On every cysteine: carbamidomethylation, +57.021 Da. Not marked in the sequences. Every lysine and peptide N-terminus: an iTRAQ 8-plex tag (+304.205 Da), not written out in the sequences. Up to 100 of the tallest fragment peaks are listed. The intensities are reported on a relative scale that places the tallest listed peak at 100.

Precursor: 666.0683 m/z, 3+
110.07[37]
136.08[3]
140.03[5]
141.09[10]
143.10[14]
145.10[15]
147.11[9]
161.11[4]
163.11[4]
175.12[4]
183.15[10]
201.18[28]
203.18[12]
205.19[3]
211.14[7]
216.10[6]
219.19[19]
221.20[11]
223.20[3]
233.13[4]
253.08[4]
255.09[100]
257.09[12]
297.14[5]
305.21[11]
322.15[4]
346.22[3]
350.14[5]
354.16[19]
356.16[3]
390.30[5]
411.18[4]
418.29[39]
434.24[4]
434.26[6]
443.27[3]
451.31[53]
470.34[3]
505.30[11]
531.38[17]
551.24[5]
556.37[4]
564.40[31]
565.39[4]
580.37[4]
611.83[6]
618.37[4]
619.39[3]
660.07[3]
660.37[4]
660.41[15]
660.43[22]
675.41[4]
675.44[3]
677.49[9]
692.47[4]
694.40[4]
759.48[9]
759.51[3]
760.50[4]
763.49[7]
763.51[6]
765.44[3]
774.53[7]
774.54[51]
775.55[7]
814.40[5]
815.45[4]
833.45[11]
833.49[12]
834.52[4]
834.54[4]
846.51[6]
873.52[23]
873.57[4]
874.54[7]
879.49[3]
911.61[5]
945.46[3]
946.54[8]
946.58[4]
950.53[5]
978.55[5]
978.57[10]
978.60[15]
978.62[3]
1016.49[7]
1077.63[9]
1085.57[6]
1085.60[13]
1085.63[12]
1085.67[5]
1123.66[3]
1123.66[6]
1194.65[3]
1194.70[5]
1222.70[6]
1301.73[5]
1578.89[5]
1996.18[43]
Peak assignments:
ion	m/z
y1	451.31
y4	774.54
precursor	1996.18
b1	418.29
Imm-H	110.07
y2	564.40
b5	873.52
b3	660.43
b2	531.38
precursor-17^3	660.41
b7	1085.63
cleaved tag	305.21
y6-17^2	505.30
b4	759.48
y3	677.49
b8^2	611.83
y7	1123.66
internal PDH	350.14
y11	1578.89
a1	390.30
b9-18	1301.73
y5	911.61
b9^2	660.37
precursor-18^3	660.07
Best candidate: ILEVNPDHPIIK (99%)
Modifications: only the fixed ones | Molecular formula: C78[13C]14H154N22[15N]2O24 | Theoretical neutral mass: 1995.1978 Da | Share of listed intensity explained: 42% | Backbone bonds with an ion: 10 of 11 | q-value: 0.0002 | Neutral mass: 1995.183 Da | Order not fixed by the main ion series: P6-D7

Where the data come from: The sample under study is from Arachis hypogaea. Recorded for this sample: run type: fraction series; material: shell; extract: high-pH reversed-phase peptide fraction; itraq channels: mixed treatment conditions. Protein cleavage by trypsin. The instrument in this experiment was TripleTOF 5600.